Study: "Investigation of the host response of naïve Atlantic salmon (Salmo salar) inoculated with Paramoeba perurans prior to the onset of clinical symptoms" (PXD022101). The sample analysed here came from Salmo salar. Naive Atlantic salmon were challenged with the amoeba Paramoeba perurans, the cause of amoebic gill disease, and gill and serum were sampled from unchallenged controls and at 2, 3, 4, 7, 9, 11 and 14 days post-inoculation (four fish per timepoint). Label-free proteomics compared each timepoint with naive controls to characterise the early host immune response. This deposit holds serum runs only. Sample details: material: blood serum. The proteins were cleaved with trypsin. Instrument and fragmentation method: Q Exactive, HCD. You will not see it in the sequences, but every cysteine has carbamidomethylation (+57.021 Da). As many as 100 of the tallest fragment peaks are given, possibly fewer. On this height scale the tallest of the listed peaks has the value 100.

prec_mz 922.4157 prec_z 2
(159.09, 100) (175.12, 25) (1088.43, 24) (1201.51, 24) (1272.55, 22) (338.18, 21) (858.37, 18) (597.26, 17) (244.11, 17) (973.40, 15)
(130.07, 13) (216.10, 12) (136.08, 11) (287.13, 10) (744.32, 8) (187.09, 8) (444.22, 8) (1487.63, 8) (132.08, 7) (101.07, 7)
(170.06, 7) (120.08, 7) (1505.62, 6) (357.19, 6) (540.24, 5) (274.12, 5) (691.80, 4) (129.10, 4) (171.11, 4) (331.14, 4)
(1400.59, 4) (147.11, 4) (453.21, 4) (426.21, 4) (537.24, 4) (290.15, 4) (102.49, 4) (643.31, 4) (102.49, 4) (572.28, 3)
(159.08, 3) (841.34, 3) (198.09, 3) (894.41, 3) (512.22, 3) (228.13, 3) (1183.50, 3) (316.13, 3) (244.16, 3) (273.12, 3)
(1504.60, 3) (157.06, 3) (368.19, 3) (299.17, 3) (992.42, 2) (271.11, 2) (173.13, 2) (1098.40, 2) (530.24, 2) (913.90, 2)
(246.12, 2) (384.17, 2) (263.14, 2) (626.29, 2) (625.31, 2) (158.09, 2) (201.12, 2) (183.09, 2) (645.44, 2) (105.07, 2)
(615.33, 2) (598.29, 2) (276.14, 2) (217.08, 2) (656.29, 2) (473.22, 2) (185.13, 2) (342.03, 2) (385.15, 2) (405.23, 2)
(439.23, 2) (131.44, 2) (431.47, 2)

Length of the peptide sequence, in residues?
It has 16 residues.

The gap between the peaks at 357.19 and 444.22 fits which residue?
A difference of 87.03 is observed; it matches serine (S), residue mass 87.03.

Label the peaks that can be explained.
y1 +R 175.12
y2 +D 290.15
y3 +Y 453.21
y4 +S 540.24
y5 +G 597.26
y6 +F 744.32
y7 +N 858.37
y8 +D 973.40
y9 +D 1088.43
y10 +L 1201.51
y11 +A 1272.55
y12 +Q 1400.59
y13 +S 1487.63
b2 +LG 171.11
b3 +W 357.19
b4 +S 444.22
b5 +Q 572.28
b6 +A 643.31
y1-NH3 158.09
y2-NH3 273.12
y7-NH3 841.34
y10-H2O 1183.50
y12-H2O++ 691.80
b4-H2O 426.21
b6-H2O 625.31
b6-NH3 626.29
a6 615.33
precursor-NH3++ 913.90
AL internal 185.13
SQ-H2O internal 198.09
SQ internal 216.10
GW internal 244.11
WS-CO internal 246.12
WS internal 274.12
SQA internal 287.13
GWS internal 331.14
WSQA internal 473.22
Q immonium 101.07
F immonium 120.08
Y immonium 136.08
W immonium 159.09

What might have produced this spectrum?
LGWSQALDDNFGSYDR, 0.99

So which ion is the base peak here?
You are looking at W immonium at m/z 159.09, which corresponds to the immonium ion of tryptophan.

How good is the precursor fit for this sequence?
The expected m/z is 922.4159, making the error -0.2 ppm.